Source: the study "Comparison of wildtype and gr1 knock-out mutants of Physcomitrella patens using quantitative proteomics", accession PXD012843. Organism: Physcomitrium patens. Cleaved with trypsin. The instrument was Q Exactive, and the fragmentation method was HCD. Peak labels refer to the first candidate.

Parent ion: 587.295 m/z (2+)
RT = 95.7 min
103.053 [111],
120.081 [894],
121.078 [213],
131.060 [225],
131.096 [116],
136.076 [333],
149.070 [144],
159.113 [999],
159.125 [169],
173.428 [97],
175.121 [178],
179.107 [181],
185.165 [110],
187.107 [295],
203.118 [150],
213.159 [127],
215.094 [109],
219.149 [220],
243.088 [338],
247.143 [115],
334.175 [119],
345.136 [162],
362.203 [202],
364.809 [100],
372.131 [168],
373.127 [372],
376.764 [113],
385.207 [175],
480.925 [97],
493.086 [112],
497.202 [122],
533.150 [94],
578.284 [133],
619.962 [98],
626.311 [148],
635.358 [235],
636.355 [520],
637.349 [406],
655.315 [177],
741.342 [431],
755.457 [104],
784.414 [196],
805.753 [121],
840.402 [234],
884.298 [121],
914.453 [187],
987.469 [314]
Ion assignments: y4 (362.203), y6 (626.311), y7 (741.342), y8 (840.402), y9 (987.469), b2 (187.107), b3 (334.175), a2 (159.113), precursor-H2O++ (578.284), imm. F (120.081), imm. Y (136.076)
Top candidate: SVFVDTYGTGK [very high]
Molecular formula: C53H80N12O18; Theoretical neutral mass: 1172.5714 Da; Intensity explained: 40%; Specificity: one end was not made by the enzyme